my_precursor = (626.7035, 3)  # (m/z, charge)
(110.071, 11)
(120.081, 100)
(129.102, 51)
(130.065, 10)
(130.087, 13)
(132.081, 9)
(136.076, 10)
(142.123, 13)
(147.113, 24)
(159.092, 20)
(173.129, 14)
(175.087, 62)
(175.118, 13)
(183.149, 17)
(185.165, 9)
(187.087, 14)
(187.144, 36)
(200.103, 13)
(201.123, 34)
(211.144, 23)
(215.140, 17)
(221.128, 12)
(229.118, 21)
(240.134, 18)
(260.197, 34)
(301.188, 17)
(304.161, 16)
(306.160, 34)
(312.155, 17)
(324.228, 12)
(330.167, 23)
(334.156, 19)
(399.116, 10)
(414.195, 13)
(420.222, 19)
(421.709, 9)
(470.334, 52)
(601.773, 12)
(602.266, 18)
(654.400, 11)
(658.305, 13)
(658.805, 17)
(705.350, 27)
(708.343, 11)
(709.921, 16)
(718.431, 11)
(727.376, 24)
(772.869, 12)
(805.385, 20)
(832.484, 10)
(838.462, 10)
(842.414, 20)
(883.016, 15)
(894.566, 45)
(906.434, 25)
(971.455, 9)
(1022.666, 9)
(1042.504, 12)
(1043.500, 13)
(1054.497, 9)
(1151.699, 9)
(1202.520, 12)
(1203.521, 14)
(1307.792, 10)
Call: ITDIQGVEKPEVVPILK
Confidence in the match: very strong, 99%
Modified residues: none | Elemental formula: C86H148N20O26 | Theoretical neutral mass: 1877.0874 Da | Precursor mass error: +0.7 ppm | Explained intensity: 33% | Cleavages seen: 12 of 16 | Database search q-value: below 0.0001 | Source protein: Large ribosomal subunit protein bL21m (A0A3Q7FQQ6) | Position in protein: 143-159 | Protein's organism: Solanum lycopersicum
Fragment assignments: y1-H2O 129.102, y1-NH3 130.087, y1 147.113, y3++ 187.144, b2 215.140, y2 260.197, b3-H2O 312.155, PIL internal 324.228, b3 330.167, y4 470.334, y12++ 654.400, y13-NH3++ 709.921, y13++ 718.431, y15++ 832.484, y16++ 883.016, y8 894.566, y9 1022.666, y10 1151.699, y12 1307.792
Probably co-isolated: FWEVIC(cam)AEHGIDSTGR (3+), giving y1 175.118, b2 334.156, y4 420.222, y7 705.350, y8 842.414, y9 971.455, y11 1202.520

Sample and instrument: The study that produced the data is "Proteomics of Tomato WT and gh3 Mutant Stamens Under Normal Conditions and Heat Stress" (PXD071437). Sample organism: Solanum lycopersicum. Sample details: strain: Micro-Tom; material: stamens from 10 mm floral buds. Protease: trypsin. Note that the instrument was Q Exactive.